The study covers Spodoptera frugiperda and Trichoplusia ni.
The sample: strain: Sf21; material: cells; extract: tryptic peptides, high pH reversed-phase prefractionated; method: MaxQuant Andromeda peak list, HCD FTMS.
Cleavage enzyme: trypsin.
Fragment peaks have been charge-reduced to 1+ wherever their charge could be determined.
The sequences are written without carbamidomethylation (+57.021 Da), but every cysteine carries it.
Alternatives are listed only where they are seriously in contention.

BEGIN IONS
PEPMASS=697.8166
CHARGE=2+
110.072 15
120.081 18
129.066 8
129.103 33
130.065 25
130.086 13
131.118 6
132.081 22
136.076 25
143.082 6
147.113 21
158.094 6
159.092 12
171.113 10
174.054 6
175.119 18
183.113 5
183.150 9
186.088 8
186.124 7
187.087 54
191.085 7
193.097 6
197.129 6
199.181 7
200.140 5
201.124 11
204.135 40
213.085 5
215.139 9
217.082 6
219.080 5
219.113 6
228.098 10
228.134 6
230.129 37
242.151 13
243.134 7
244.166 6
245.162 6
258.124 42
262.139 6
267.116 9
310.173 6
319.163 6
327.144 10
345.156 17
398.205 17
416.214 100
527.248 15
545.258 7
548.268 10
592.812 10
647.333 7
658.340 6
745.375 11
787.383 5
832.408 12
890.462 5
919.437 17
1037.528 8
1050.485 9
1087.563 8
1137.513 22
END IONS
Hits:
1. AWSMSSSLEPDGK, almost certain
Elemental formula: C59H91N15O22S
Theoretical neutral mass: 1393.6184 Da
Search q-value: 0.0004
Peaks accounted for: 416.214: y4; 258.124: b2; 204.135: y2; 230.129: a2; 129.103: y1-H2O; 1137.513: y11; 147.113: y1; 919.437: y9; 345.156: b3; 398.205: y4-H2O; 527.248: y5-H2O; 130.086: y1-NH3; 159.092: Imm-W; 832.408: y8; 745.375: y7; 201.124: int(SL); 327.144: b3-H2O; 215.139: int(LE-CO); 1050.485: y10; 191.085: int(SM-CO); 186.124: y2-H2O; 545.258: y5; 243.134: int(LE); 319.163: y3; 658.340: y6; 183.113: int(SL-H2O); 213.085: int(PD); 219.080: int(SM)